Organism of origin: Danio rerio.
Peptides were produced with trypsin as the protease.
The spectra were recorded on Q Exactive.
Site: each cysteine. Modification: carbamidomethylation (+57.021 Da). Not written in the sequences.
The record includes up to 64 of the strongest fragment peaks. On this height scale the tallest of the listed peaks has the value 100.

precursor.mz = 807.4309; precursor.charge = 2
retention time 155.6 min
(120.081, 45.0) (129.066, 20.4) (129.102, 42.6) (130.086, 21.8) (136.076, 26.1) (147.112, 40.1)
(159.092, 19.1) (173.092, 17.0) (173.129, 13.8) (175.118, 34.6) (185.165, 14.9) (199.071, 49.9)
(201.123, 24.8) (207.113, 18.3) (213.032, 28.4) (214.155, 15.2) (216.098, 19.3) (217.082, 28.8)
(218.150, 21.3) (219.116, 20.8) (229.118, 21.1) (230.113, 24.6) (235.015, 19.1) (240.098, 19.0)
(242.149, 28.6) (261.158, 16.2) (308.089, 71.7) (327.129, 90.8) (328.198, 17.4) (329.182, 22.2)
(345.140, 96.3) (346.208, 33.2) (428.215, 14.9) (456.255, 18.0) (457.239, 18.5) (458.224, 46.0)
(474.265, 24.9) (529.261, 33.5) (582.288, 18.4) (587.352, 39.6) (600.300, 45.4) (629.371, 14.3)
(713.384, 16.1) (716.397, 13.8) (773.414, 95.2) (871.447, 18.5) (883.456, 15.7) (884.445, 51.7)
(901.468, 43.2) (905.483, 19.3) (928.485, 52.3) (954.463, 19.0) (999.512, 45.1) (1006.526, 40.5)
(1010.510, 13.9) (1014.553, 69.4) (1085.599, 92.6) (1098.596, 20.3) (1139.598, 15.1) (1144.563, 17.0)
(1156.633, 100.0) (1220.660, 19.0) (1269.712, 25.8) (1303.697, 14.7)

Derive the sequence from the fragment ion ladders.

The 2+ precursor ion, m/z 807.4309, has neutral mass 1612.847 Da.

Stepping through the y ions from the C-terminus, beginning from water plus a proton (19.018):
y1 147.112: +128.094 = K
y2 218.150: +71.038 = A
y3 346.208: +128.058 = Q
y4 474.265: +128.057 = Q
y5 587.352: +113.087 = L/I
y6 716.397: +129.045 = E
y7 773.414: +57.017 = G
y8 901.468: +128.054 = Q
y9 1014.553: +113.085 = L/I
y10 1085.599: +71.046 = A
y11 1156.633: +71.034 = A
y12 1269.712: +113.079 = L/I
From the last y ion to the intact peptide (MH+): 344.14 = a gap (residues unknown)

Stepping through the b ions from the N-terminus, beginning from a proton (1.007):
b2 217.082: +216.075 = possibly D + T, or E + S
b3 345.140: +128.058 = Q
b4 458.224: +113.084 = L/I
b5 529.261: +71.037 = A
b6 600.300: +71.039 = A
b7 713.384: +113.084 = L/I

Sequence with mass gaps: (216.075 Da)QLAALQGELQQAK. I and L are not distinguished.

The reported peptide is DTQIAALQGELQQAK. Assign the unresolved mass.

DT weighs 216.075, for the gap of 216.075.
The whole peptide comes to 1612.842 Da, against 1612.847 measured.

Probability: 0.99
Fragment annotation: 129.102 = y1-H2O, 130.086 = y1-NH3, 147.112 = y1, 199.071 = b2-H2O, 201.123 = y2-NH3, 214.155 = int. QI-CO, 217.082 = b2, 218.150 = y2, 230.113 = int. TQ, 242.149 = int. QI, 327.129 = b3-H2O, 328.198 = y3-H2O, 329.182 = y3-NH3, 345.140 = b3, 346.208 = y3, 428.215 = int. LQGE, 456.255 = y4-H2O, 457.239 = y4-NH3, 458.224 = b4, 474.265 = y4, 529.261 = b5, 582.288 = b6-H2O, 587.352 = y5, 600.300 = b6, 713.384 = b7, 716.397 = y6, 773.414 = y7, 883.456 = y8-H2O, 884.445 = y8-NH3, 901.468 = y8, 1014.553 = y9, 1085.599 = y10, 1139.598 = y11-NH3, 1156.633 = y11, 1269.712 = y12